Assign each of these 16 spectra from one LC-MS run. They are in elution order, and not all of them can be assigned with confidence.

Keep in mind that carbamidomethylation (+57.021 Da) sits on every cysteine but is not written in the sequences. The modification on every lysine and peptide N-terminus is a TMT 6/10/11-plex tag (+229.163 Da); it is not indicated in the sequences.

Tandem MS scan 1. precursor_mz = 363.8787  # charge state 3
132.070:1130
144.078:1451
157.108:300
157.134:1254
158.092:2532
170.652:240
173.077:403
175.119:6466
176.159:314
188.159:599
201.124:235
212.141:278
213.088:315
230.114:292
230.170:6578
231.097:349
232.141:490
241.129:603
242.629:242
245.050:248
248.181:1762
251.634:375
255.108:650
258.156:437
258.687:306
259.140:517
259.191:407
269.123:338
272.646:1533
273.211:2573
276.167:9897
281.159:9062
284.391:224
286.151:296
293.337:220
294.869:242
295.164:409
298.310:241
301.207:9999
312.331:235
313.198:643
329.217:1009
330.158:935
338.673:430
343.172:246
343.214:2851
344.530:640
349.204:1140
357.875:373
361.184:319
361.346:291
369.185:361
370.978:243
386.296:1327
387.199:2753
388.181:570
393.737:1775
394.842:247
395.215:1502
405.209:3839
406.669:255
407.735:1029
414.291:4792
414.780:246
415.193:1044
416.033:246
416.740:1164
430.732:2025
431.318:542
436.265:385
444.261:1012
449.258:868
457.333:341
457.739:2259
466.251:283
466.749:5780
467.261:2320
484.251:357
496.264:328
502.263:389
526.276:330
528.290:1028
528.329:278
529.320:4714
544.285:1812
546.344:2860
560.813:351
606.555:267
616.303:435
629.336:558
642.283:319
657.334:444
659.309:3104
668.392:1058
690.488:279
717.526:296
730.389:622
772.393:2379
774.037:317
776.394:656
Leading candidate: ALDRETR
ID confidence: 95%
Competing matches: none found
PTMs: only the fixed ones
Bond coverage: 6 of 6
Peak annotations:
157.108 → y1-H2O
158.092 → y1-NH3
175.119 → y1
213.088 → int(ET-H2O)
230.170 → intact tag
231.097 → int(ET)
258.156 → y2-H2O
259.140 → y2-NH3
272.646 → y4-NH3++
273.211 → a1
276.167 → y2
281.159 → y4++
286.151 → int(RE)
301.207 → b1
330.158 → y5-NH3++
338.673 → y5++
343.214 → b4++
357.875 → precursor-H2O+++
386.296 → a2
387.199 → y3-H2O
388.181 → y3-NH3
395.215 → y6++
405.209 → y3
407.735 → b5++
414.291 → b2
449.258 → b6-H2O++
529.320 → b3
544.285 → y4-NH3
659.309 → y5-NH3
668.392 → b4-NH3
772.393 → y6-NH3

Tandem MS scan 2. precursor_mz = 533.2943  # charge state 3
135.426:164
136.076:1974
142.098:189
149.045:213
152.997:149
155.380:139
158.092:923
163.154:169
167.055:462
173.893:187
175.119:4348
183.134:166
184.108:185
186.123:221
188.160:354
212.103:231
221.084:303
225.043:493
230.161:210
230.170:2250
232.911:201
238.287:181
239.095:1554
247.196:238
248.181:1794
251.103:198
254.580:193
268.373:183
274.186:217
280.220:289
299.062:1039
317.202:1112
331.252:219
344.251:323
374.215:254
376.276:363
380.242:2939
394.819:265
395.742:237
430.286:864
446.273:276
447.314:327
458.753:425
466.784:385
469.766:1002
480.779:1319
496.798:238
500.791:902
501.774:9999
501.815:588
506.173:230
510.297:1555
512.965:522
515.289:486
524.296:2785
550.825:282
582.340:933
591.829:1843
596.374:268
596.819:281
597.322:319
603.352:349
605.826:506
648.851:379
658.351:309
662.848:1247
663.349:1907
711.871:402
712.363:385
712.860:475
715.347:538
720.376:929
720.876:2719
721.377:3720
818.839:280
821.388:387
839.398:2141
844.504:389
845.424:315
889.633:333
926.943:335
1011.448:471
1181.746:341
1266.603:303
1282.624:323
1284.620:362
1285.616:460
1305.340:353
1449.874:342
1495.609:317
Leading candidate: KGDSNSYNVR
ID confidence: 85%
Competing matches: none found
PTMs: only the fixed ones
Bond coverage: 7 of 9
Source protein: Ephrin type-A receptor 2 (EPHA2, P29317)
Protein's organism: Homo sapiens
Peak annotations:
136.076 → imm(Y)
158.092 → y1-NH3
175.119 → y1
230.170 → intact tag
274.186 → y2
380.242 → b3++
480.779 → b5++
515.289 → b6-H2O++
524.296 → b6++
596.819 → b7-H2O++
597.322 → b7-H2O++ M+1
605.826 → b7++
662.848 → b8++
663.349 → b8++ M+1
821.388 → y7-H2O
839.398 → y7
1011.448 → y9

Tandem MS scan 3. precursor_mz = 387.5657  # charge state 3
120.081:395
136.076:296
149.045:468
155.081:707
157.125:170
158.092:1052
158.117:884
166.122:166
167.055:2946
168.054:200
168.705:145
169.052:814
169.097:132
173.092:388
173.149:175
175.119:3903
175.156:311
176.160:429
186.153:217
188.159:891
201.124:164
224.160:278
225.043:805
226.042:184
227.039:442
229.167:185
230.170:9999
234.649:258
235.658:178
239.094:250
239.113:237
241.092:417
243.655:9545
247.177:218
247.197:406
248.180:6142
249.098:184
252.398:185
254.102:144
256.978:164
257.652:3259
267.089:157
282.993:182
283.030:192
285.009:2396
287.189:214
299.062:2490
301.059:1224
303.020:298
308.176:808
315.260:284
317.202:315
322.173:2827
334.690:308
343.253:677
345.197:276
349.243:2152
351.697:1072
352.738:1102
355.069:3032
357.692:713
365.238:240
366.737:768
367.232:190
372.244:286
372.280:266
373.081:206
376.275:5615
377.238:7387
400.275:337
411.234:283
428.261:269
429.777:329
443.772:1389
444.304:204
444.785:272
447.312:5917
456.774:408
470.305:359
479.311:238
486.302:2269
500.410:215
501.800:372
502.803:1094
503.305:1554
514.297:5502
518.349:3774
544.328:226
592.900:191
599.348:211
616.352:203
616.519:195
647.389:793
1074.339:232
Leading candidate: not identified

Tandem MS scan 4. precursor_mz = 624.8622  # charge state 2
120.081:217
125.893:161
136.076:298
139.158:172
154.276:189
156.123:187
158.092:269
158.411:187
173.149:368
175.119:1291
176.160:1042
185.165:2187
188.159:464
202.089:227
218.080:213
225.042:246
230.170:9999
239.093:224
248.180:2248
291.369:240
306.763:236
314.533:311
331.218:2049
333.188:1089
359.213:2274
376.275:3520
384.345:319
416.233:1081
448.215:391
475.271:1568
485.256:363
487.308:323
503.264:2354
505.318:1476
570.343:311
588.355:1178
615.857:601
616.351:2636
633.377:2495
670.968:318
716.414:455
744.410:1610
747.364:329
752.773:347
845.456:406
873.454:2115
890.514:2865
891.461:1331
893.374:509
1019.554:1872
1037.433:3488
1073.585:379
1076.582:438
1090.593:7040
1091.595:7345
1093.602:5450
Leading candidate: TDGLQEK
ID confidence: 75%
Competing matches: none found
Peak annotations:
230.170 → intact tag
331.218 → b1
376.275 → y1
475.271 → a3
485.256 → b3-H2O
487.308 → y2-H2O
503.264 → b3
505.318 → y2
588.355 → a4
615.857 → precursor-H2O++
616.351 → b4
633.377 → y3
716.414 → a5
744.410 → b5
845.456 → a6
873.454 → b6

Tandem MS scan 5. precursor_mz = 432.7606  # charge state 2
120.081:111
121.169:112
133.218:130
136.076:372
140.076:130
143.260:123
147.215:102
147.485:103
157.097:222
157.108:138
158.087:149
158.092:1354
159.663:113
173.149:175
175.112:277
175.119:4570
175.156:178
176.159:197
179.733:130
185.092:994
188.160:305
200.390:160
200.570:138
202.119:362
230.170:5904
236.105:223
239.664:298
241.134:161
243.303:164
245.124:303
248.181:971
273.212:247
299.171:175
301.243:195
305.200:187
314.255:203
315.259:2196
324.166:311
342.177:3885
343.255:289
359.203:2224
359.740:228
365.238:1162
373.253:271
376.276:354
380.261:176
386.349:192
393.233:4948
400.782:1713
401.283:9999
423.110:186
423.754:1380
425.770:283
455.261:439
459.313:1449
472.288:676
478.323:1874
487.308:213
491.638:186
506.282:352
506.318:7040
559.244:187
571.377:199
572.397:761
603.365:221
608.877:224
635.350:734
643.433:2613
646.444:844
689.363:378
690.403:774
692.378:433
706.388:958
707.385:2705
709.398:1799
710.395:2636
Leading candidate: unidentified

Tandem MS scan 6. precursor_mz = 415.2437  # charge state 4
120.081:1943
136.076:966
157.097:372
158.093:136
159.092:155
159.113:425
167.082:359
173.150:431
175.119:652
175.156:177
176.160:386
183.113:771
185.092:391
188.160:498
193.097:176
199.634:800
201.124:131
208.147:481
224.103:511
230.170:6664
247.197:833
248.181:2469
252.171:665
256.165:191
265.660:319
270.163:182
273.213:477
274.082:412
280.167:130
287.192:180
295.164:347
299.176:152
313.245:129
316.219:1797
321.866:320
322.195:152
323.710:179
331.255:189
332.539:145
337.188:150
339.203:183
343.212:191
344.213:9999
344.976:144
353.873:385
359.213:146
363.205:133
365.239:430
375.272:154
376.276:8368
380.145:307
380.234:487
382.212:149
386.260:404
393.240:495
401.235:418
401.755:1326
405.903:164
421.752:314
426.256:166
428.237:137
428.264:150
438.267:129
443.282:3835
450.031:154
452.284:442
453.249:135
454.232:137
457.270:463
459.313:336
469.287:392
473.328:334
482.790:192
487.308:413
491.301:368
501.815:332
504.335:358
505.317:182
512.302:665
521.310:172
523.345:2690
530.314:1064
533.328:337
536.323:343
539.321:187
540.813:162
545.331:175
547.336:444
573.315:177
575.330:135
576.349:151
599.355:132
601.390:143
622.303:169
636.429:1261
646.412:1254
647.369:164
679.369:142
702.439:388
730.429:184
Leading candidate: no peptide assigned

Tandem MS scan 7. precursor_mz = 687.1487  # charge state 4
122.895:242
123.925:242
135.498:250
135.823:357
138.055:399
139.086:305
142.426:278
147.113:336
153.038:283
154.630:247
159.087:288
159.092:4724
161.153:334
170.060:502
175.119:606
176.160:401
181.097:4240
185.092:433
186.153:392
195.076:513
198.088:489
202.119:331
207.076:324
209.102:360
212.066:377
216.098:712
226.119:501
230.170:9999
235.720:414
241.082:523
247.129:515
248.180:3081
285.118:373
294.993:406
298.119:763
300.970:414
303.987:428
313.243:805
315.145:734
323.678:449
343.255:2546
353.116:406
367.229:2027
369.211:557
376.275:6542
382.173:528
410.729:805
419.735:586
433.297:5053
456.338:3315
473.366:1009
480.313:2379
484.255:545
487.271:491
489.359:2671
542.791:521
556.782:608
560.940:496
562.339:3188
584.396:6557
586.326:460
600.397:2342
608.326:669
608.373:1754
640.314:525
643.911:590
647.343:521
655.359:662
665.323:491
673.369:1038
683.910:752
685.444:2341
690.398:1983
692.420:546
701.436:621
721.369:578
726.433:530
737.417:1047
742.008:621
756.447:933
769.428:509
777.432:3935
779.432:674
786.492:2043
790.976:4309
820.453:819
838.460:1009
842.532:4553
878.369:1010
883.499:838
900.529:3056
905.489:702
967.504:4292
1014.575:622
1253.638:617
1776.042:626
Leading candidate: LLQTTNNSPM[Oxidation]NSKPQQIK
ID confidence: 90%
Competing matches: none found
PTMs: oxidation on M10
Bond coverage: 12 of 17
Source protein: GTP-binding protein 1 (GTPBP1, O00178)
Protein's organism: Homo sapiens
Peak annotations:
230.170 → intact tag
343.255 → b1
376.275 → y1
456.338 → b2
489.359 → y2
584.396 → b3
600.397 → y6++
643.911 → y7++
685.444 → b4
692.420 → y8-NH3++
786.492 → b5
842.532 → y5
900.529 → b6
1014.575 → b7

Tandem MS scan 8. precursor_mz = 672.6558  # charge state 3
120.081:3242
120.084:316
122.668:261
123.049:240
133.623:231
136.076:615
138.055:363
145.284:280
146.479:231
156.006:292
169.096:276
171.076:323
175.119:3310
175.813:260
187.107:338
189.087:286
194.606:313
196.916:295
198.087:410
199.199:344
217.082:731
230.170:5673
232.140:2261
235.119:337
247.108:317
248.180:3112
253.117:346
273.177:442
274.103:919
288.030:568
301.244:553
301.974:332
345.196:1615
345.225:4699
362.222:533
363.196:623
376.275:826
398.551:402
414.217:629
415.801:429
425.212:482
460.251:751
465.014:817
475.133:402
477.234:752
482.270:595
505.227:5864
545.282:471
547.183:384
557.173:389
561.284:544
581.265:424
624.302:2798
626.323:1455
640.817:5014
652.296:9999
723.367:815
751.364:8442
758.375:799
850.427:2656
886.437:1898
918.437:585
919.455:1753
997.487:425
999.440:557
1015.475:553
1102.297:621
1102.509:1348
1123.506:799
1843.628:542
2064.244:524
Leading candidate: DCFVVSEGANTM[Oxidation]DIGR
ID confidence: 85%
Competing matches: none found
PTMs: oxidation on M12
Bond coverage: 9 of 15
Source protein: 2-hydroxyacyl-CoA lyase 1 (HACL1, Q9UJ83)
Protein's organism: Homo sapiens
Peak annotations:
120.081 → imm(F)
169.096 → int(VS-H2O)
175.119 → y1
187.107 → int(VS)
189.087 → int(SE-CO)
217.082 → int(SE)
230.170 → intact tag
232.140 → y2
274.103 → int(SEG)
345.196 → b1
345.225 → y3
460.251 → y4
477.234 → a2
505.227 → b2
624.302 → a3
652.296 → b3
723.367 → a4
751.364 → b4
758.375 → y7-CH4SO
850.427 → b5
886.437 → y9-CH4SO
919.455 → b6-H2O
1015.475 → y10-CH4SO
1102.509 → y11-CH4SO

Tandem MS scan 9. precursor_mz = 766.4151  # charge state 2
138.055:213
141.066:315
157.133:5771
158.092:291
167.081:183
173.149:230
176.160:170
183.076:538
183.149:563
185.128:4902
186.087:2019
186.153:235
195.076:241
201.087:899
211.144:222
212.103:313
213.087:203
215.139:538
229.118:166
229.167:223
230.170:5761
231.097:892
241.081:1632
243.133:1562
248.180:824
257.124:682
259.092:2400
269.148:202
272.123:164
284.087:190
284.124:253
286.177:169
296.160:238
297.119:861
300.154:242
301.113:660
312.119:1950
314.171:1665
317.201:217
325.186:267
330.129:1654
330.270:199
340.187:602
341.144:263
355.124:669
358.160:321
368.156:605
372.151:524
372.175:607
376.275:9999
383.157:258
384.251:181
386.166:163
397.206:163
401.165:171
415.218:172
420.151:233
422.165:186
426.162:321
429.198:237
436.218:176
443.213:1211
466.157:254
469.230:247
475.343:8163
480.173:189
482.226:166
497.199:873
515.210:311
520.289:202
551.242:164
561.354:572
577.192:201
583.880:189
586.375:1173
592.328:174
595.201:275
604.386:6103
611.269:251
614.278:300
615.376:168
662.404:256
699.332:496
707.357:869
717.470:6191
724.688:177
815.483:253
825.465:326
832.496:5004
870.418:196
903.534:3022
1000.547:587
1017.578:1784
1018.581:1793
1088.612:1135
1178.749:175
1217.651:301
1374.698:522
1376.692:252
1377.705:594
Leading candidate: SFQDYTGQK
ID confidence: 35%
Competing matches: none found
Peak annotations:
230.170 → intact tag
317.201 → b1
376.275 → y1
561.354 → y3
592.328 → b3
662.404 → y4
707.357 → b4
825.465 → y5
870.418 → b5

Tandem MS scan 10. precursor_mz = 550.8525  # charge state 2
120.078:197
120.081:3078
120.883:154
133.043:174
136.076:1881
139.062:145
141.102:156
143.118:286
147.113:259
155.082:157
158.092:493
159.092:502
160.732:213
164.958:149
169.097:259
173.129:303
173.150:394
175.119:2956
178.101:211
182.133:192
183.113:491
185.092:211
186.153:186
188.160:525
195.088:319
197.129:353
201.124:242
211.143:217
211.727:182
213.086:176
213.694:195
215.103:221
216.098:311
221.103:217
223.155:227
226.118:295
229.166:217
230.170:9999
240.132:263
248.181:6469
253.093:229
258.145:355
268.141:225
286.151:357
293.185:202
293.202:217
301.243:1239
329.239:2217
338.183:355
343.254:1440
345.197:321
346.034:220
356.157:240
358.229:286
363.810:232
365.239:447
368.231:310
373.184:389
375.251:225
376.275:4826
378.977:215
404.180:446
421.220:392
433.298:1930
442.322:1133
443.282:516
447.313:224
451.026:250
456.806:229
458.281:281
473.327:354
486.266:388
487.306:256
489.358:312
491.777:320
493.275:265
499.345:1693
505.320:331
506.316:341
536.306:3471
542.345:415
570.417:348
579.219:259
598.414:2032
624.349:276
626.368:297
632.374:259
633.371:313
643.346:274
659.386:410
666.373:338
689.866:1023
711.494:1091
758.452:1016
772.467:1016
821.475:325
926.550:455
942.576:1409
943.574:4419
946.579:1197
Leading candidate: VLGVLSQR
ID confidence: 80%
Competing matches: none found
Peak annotations:
158.092 → y1-NH3
175.119 → y1
230.170 → intact tag
286.151 → y2-NH3
301.243 → a1
329.239 → b1
373.184 → y3-NH3
442.322 → b2
486.266 → y4-NH3
499.345 → b3
542.345 → precursor-NH3++
570.417 → a4
598.414 → b4
659.386 → y6
711.494 → b5
772.467 → y7

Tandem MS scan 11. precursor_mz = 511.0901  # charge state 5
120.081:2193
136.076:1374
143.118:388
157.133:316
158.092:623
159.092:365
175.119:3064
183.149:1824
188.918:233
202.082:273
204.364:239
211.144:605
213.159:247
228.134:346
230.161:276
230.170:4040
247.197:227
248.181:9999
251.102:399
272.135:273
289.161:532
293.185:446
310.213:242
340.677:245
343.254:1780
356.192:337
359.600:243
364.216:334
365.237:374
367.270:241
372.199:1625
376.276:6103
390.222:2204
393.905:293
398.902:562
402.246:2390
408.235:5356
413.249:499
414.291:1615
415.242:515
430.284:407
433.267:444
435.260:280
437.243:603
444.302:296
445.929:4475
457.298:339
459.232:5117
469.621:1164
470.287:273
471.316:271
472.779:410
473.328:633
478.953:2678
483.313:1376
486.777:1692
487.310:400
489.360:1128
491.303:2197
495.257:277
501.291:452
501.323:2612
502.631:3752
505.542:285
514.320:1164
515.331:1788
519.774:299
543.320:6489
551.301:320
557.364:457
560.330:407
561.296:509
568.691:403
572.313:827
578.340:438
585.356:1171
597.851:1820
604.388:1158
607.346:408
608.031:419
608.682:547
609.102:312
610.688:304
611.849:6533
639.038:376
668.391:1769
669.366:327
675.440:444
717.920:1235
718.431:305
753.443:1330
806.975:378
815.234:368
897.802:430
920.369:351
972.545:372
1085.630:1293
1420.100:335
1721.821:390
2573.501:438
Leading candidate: no reliable match

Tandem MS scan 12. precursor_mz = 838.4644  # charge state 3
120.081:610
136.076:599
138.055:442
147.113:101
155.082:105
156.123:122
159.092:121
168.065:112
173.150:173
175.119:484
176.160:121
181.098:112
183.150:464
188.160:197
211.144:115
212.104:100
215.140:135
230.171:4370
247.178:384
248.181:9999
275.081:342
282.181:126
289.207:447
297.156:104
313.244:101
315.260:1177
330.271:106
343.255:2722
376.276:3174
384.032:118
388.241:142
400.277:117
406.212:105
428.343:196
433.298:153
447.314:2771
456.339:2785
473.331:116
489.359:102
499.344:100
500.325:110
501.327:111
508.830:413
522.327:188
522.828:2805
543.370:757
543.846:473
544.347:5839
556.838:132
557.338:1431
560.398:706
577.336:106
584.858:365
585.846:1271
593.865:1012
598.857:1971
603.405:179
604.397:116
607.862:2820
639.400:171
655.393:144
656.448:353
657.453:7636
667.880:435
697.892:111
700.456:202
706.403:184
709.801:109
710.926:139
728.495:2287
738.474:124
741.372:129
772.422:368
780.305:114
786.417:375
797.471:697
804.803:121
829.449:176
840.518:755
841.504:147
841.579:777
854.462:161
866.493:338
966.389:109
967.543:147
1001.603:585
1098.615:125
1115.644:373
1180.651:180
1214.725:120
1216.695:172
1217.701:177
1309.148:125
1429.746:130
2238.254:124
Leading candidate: no peptide assigned

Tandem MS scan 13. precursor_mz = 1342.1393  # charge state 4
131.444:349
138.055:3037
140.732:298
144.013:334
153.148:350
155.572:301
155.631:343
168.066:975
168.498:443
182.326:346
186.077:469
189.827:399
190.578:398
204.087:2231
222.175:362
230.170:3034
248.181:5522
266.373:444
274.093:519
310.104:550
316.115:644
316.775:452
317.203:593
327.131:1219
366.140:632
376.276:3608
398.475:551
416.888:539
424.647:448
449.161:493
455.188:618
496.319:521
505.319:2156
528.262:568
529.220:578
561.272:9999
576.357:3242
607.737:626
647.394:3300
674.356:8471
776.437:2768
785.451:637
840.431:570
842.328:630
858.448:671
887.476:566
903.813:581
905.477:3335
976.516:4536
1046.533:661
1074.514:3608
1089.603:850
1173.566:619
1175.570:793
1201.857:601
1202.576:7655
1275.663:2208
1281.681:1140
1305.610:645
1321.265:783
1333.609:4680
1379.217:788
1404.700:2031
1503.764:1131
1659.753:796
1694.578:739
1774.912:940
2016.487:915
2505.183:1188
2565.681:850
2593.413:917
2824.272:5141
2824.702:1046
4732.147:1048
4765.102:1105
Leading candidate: unidentified

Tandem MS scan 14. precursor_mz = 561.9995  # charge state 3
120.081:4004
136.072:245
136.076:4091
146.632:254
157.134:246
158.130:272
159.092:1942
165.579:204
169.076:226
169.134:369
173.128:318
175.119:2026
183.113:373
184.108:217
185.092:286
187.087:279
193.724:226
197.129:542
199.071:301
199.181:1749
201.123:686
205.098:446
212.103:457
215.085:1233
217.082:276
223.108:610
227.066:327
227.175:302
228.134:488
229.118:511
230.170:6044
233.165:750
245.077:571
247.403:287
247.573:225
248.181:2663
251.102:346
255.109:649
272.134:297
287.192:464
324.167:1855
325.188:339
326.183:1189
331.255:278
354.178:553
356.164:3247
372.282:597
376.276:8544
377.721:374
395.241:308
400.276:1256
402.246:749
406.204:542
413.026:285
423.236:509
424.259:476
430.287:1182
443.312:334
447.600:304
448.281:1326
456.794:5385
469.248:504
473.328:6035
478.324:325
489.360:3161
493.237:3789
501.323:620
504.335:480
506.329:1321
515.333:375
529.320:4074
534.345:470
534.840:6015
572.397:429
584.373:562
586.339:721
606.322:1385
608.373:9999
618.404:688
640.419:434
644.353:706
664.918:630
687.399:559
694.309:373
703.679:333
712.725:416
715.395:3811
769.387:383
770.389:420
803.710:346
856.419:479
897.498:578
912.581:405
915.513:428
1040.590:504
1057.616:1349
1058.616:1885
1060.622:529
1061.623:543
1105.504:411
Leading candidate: unknown

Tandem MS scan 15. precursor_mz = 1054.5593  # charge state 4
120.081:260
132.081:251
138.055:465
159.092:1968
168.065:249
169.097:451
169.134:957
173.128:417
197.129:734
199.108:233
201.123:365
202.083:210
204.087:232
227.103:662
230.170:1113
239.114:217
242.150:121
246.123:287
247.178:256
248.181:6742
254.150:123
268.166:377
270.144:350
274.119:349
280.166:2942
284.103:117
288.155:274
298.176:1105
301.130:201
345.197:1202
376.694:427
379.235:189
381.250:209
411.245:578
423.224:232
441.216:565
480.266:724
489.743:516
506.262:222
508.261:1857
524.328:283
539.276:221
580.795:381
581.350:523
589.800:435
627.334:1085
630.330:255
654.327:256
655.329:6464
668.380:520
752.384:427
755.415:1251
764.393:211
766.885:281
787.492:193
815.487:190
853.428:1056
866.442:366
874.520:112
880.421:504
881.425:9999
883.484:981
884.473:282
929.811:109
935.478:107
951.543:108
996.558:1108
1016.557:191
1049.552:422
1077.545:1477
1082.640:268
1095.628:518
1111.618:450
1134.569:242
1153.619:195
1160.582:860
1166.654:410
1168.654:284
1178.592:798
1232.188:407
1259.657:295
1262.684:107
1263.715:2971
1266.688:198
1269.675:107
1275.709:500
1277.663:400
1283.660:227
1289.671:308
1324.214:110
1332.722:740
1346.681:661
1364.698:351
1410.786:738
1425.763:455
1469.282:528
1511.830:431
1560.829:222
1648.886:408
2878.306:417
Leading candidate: not identified

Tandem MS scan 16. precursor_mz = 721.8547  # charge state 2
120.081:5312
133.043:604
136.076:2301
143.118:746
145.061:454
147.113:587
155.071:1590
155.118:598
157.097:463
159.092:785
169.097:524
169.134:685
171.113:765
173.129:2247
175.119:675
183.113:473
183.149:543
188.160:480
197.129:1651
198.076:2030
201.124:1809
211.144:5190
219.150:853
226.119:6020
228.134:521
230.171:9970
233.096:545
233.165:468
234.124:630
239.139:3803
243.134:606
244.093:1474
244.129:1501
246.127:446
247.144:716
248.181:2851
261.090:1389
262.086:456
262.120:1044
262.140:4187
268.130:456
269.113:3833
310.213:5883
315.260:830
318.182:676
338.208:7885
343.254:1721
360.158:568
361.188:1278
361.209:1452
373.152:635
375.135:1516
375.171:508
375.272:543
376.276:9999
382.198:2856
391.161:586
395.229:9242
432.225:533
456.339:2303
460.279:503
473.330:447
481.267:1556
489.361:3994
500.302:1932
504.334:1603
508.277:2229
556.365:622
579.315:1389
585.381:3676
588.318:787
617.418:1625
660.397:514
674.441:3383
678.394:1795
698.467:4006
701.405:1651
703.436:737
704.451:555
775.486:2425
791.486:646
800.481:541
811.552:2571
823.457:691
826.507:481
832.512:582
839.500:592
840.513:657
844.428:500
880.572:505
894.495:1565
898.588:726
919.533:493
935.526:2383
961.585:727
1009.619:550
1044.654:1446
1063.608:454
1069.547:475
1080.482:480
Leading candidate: no confident match

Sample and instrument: The sample was obtained from Homo sapiens. Recorded for this sample: material: lung tissue; clinical group: never-smoker lung adenocarcinoma without EGFR or ALK alteration; extract: tryptic peptides, high-pH reversed-phase fraction, global proteome; fraction: 24. Digested with trypsin. Spectra were acquired by HCD fragmentation; the instrument was Q Exactive.